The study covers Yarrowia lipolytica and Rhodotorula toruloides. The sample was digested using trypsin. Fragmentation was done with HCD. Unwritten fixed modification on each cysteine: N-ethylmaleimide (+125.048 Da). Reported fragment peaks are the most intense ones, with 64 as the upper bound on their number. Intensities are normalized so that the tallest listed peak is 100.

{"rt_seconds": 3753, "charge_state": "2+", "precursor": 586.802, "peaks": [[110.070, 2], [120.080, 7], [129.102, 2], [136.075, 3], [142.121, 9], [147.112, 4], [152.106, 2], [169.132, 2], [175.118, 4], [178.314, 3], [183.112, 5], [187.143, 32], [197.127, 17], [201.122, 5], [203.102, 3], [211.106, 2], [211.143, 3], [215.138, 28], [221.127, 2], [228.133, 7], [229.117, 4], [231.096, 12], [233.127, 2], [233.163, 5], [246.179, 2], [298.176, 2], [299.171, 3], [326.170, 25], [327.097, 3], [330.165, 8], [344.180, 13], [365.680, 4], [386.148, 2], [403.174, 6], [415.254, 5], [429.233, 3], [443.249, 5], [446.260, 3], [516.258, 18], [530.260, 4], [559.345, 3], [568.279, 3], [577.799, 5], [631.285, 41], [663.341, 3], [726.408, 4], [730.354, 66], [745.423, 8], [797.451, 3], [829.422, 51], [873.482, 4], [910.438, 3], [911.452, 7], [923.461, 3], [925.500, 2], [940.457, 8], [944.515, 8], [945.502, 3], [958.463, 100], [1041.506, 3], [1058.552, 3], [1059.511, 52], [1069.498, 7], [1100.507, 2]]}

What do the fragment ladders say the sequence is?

The neutral mass calculated from the precursor m/z 586.802 and charge 2+ is 1171.589 Da.

Reading the y ions from the C-terminus, with water plus a proton (19.018) as the start:
y1 175.118: +156.100 = R
y2 403.174: +228.056 = C(+125.05)
y3 516.258: +113.084 = L/I
y4 631.285: +115.027 = D
y5 730.354: +99.069 = V
y6 829.422: +99.068 = V
y7 958.463: +129.041 = E
y8 1059.511: +101.048 = T
Whole peptide (MH+) minus the last y ion: 113.09 = L/I

b ions read from the N-terminal end; the starting point is a proton (1.007):
b2 215.138: +214.131 = a gap, perhaps L/I + T
b3 344.180: +129.042 = E
b4 443.249: +99.069 = V

So the match is ITEVVDICR, and its mass works out to 1171.591 Da. The masses do not tell L from I, so that choice is not read from the ladders.

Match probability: 0.99
Interpreted peaks: 958.463: y7+, 730.354: y5+, 1059.511: y8+, 829.422: y6+, 631.285: y4+, 187.143: a2+, 215.138: b2+, 326.170: b3-H2O+, 516.258: y3+, 197.127: b2-H2O+, 344.180: b3+, 231.096: TE internal, 330.165: TEV internal, 940.457: y7-H2O+, 403.174: y2+, 443.249: b4+, 577.799: p-H2O++, 201.122: EV-CO internal, 415.254: a4+, 530.260: y8++, 229.117: EV internal, 175.118: y1+, 365.680: y5++, 203.102: TE-CO internal, 1041.506: y8-H2O+, 429.233: TEVV internal, 211.106: EV-H2O internal, 386.148: y2-NH3+